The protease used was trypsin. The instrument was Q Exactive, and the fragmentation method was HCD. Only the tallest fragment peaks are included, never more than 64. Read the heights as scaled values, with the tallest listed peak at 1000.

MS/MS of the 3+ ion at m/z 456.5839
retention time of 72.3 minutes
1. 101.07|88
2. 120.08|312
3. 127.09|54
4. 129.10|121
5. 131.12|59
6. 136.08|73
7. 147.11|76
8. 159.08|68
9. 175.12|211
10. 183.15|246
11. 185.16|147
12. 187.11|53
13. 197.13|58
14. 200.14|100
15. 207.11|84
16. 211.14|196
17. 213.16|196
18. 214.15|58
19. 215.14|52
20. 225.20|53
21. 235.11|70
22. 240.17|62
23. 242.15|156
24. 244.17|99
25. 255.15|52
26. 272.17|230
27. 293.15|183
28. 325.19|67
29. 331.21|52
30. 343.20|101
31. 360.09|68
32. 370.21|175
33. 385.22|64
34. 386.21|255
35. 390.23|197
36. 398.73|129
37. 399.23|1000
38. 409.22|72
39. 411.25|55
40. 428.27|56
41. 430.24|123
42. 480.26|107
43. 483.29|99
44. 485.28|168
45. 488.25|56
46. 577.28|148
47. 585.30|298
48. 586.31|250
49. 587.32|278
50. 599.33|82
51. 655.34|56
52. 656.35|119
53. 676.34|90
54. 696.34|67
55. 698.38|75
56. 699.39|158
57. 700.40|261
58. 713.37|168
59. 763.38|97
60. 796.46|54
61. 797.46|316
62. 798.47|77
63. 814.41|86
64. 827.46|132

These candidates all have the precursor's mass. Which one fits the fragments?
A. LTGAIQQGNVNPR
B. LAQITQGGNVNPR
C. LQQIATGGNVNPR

Candidate C.

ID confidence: 99%
Matched peaks:
101.07,Imm-Q
175.12,y1
214.15,a2
242.15,b2
255.15,y2-NH3
272.17,y2
370.21,b3
386.21,y3
483.29,b4
485.28,y4
599.33,y5
656.35,y6
696.34,y7-NH3
713.37,y7
814.41,y8